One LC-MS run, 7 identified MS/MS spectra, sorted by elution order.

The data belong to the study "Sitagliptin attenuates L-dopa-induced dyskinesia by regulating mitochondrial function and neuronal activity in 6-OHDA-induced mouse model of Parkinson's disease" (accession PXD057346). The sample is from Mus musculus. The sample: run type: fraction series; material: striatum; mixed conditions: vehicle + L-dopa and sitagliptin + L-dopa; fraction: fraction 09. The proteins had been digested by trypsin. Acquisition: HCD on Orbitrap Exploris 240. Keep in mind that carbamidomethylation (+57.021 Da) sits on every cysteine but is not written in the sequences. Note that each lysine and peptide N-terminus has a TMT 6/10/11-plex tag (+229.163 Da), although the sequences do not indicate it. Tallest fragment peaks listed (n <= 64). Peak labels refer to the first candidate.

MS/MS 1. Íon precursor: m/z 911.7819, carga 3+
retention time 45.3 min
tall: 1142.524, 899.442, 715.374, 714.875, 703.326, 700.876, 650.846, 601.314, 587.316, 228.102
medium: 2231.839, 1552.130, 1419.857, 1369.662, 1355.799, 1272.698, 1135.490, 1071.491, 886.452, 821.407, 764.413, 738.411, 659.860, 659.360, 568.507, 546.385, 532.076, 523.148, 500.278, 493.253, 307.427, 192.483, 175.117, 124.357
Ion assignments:
ion	m/z
y1 +R	175.117
y6	703.326
y10	1135.490
b9 2+	601.314
b10 2+ +V	650.846
b11 2+ +Q	714.875
b12 2+ +V	764.413
y8-CH4SO	899.442
y10-CH4SO	1071.491
y11-CH4SO	1142.524
b7-NH3 2+	493.253
b11 2+ 13C	715.374
Leading candidate: EIRESTGAQVQVAGDM[Oxidation]LPNSTER (probable)

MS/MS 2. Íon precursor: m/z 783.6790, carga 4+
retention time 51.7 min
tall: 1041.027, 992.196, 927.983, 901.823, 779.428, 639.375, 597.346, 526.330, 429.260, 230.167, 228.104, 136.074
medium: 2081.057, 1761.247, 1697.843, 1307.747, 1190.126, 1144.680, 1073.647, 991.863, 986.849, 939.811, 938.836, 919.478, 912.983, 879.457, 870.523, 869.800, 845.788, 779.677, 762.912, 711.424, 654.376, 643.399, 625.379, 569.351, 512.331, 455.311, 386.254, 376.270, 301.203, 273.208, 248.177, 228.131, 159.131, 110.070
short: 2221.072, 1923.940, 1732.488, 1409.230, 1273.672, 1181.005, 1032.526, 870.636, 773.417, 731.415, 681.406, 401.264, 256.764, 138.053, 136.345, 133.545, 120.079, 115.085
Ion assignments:
ion	m/z
y1 +K	376.270
y7	1073.647
y8 +A	1144.680
y9 +Y	1307.747
y9 2+	654.376
y13 2+	879.457
y14 2+ +P	927.983
y16 +PE	2081.057
y16 2+	1041.027
y18 3+ +PK	845.788
y20 3+ +PA	901.823
b1 +A	301.203
b2 +Q	429.260
b4 +PA	597.346
b6 2+ +PK	526.330
b8 2+ +PE	639.375
b10 2+ +PS	731.415
b13 2+ +FSE	912.983
y3-NH3	643.399
y5-NH3	870.523
y14-NH3 2+	919.478
y16-NH3 2+	1032.526
a1	273.208
a2	401.264
a4	569.351
parent-NH3 4+	779.428
int. VQ	228.131
int. PK	455.311
int. PKPE	681.406
imm(F)	120.079
imm(Y)	136.074
intact tag	230.167
parent-NH3 4+ 13C	779.677
Leading candidate: AQPAPKPEPSFSEYASVQVQRK (confident)

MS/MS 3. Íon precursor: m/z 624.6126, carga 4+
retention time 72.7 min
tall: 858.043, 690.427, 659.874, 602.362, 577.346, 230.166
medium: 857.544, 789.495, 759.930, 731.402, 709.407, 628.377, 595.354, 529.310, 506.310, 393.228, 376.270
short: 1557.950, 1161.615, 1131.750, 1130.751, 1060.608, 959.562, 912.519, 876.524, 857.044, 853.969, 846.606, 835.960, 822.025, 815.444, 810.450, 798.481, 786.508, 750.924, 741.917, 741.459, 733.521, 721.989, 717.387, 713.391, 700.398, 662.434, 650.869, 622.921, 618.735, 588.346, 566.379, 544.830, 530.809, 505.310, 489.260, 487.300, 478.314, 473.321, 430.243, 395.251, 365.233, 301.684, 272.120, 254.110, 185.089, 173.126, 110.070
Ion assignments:
ion	m/z
y1 +K	376.270
y2 +E	505.310
y3 +P	602.362
y3 2+	301.684
y4 +E	731.402
y5 2+ +K	544.830
y6 2+ +T	595.354
y7 2+ +E	659.874
y8 2+ +V	709.407
y9 2+ +T	759.930
y10 2+ +T	810.450
y11 2+ +S	853.969
b1 +Y	393.228
b2 +I	506.310
b3 +A	577.346
b4 +I	690.427
b5 +V	789.495
b6 +S	876.524
y2-H2O	487.300
y4-H2O	713.391
y7-H2O 2+	650.869
y8-H2O 2+	700.398
y9-H2O 2+	750.924
b7-H2O	959.562
b8-H2O	1060.608
a1	365.233
a2	478.314
a4	662.434
int. ETK	588.346
int. ETKE	717.387
intact tag	230.166
Leading candidate: YIAIVSTTVETKEPEK (confident)
Further peaks fit a co-eluting peptide: AEVVLGNIIKK, charge 3, m/z 624.41; its peaks: b2 430.243, b3 529.310, b4 628.377, y2 733.521, b5 741.459, b6 798.481, y3 846.606, b7 912.519, y6 1130.751

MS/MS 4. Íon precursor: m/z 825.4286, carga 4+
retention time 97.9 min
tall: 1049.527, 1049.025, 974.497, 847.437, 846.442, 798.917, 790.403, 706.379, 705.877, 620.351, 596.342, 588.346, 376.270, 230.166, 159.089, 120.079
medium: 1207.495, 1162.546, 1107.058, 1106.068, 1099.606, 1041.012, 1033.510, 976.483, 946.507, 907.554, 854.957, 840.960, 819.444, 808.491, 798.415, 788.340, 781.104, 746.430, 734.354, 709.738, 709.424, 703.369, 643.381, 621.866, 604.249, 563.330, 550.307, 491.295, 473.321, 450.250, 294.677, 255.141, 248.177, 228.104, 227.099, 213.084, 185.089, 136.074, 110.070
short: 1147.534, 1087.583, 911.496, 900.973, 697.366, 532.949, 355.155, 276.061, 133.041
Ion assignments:
ion	m/z
y1 +K	376.270
y2 +D	491.295
y3 +P	588.346
y3 2+	294.677
y4 +D	703.369
y5 +S	790.403
y6 +W	976.483
b7	1099.606
b7 2+	550.307
b10 2+ +VPD	705.877
b12 2+ +QG	798.415
b13 2+ +L	854.957
b14 2+ +L	911.496
b16 2+ +CD	1049.025
b10-NH3 2+	697.366
b13-NH3 2+	846.442
imm(C(cam))	133.041
imm(W)	159.089
intact tag	230.166
b10 2+ 13C	706.379
b12 2+ 13C	798.917
b16 2+ 13C	1049.527
Leading candidate: RIMRPTDVPDQGLLCDLLWSDPDK (probable)

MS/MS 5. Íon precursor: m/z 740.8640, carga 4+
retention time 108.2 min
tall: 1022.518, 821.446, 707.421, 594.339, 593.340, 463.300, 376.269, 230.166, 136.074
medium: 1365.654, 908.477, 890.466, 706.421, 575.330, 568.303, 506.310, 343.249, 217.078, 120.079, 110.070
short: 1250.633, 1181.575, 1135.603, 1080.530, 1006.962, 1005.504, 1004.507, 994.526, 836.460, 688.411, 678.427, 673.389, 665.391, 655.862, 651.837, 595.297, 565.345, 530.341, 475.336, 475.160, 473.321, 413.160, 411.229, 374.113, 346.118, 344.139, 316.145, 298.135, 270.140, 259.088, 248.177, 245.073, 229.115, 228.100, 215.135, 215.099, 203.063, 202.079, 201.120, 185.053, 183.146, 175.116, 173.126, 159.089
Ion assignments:
ion	m/z
y1 +K	376.269
y2 +S	463.300
y3 +M	594.339
y4 +I	707.421
y5 +E	836.460
y7 +DE	1080.530
y8 +T	1181.575
b1 +L	343.249
b2 +Y	506.310
b3 +S	593.340
b4 +L	706.421
b5 +D	821.446
b6 +S	908.477
b7 +N	1022.518
b8 +L	1135.603
b9 +D	1250.633
b10 +D	1365.654
b3-H2O	575.330
b4-H2O	688.411
b6-H2O	890.466
b7-H2O	1004.507
a3	565.345
a4	678.427
a7	994.526
int. SL-CO	173.126
int. DS-H2O	185.053
int. SL	201.120
int. SN	202.079
int. DS	203.063
int. DV	215.099
int. LT	215.135
int. TD	217.078
int. LD	229.115
int. DE	245.073
int. EE	259.088
int. SLD-H2O	298.135
int. SLD	316.145
int. LDD	344.139
int. TDE	346.118
int. DEE	374.113
int. TDEE	475.160
imm(Y)	136.074
intact tag	230.166
b7-H2O 13C	1005.504
Leading candidate: LYSLDSNLDDVDSLTDEEIMSK (confident)

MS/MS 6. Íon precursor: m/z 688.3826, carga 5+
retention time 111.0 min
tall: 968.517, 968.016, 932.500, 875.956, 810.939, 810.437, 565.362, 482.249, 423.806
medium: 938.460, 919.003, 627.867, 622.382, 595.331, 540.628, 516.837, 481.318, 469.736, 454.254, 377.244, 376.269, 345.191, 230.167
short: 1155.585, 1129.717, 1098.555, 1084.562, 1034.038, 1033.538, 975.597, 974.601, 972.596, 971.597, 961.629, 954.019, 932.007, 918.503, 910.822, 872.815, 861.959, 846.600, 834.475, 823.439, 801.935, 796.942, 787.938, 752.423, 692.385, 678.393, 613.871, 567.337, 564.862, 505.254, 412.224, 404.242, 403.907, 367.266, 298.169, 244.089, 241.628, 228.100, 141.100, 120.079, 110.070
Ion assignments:
ion	m/z
y1 +K	376.269
y2 2+ +K	367.266
y3 +L	846.600
y3 2+	423.806
y4 +D	961.629
y4 2+	481.318
y5 2+ +A	516.837
y6 +P	1129.717
y6 2+	565.362
y6 3+	377.244
y7 2+ +N	622.382
y9 2+ +ME	752.423
y10 2+ +A	787.938
y20 3+	910.822
b1 +D	345.191
b2 +H	482.249
b2 2+	241.628
b3 +I	595.331
b3 2+	298.169
b5 +ID	823.439
b5 2+	412.224
b6 +D	938.460
b6 2+	469.736
b7 2+ +A	505.254
b12 2+	810.437
b12 3+	540.628
b13 2+ +M	875.956
b14 2+ +I	932.500
b15 2+ +A	968.016
b16 2+ +M	1033.538
y7-NH3 2+	613.871
y8-NH3 2+	678.393
a2	454.254
a3	567.337
int. EN	244.089
imm(H)	110.070
intact tag	230.167
b12 2+ 13C	810.939
b15 2+ 13C	968.517
b16 2+ 13C	1034.038
Leading candidate: DHIIDDALVRLEMIAMENPADLKK (probable)

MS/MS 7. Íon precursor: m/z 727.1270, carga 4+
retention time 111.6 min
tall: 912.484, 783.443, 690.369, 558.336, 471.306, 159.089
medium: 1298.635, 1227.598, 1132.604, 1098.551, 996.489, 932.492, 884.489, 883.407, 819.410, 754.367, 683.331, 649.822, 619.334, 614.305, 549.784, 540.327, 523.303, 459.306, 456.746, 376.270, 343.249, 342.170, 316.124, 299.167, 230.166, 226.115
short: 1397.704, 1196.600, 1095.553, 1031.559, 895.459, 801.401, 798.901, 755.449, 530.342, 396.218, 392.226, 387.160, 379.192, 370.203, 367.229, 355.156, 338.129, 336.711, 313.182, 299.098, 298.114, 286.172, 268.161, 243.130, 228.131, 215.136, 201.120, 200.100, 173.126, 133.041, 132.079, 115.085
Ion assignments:
ion	m/z
y1 +K	376.270
y2 +M[Oxidation]	523.303
y3 +C	683.331
y3 2+	342.170
y4 +A	754.367
y5 +E	883.407
y6 +L	996.489
y7 +V	1095.553
y8 +T	1196.600
b1 +I	343.249
b2 +Q	471.306
b3 +S	558.336
b5 +PQ	783.443
b6 +E	912.484
b7 +W	1098.551
b8 +E	1227.598
b9 +A	1298.635
b10 +V	1397.704
y2-CH4SO	459.306
y3-CH4SO	619.334
y4-CH4SO	690.369
y5-CH4SO	819.410
y6-CH4SO	932.492
y7-CH4SO	1031.559
y8-CH4SO	1132.604
b3-H2O	540.327
b6-NH3	895.459
a3	530.342
a5	755.449
a6	884.489
int. TV-CO	173.126
int. QA	200.100
int. TV	201.120
int. LT	215.136
int. PQ	226.115
int. VQ	228.131
int. LE	243.130
int. ALT-H2O	268.161
int. ALT	286.172
int. EW-H2O	298.114
int. AVQ	299.167
int. QAL	313.182
int. EW	316.124
int. PQE	355.156
int. AVQA	370.203
int. WEA	387.160
imm(C(cam))	133.041
imm(W)	159.089
intact tag	230.166
Leading candidate: IQSPQEWEAVQALTVLEACM[Oxidation]K (confident)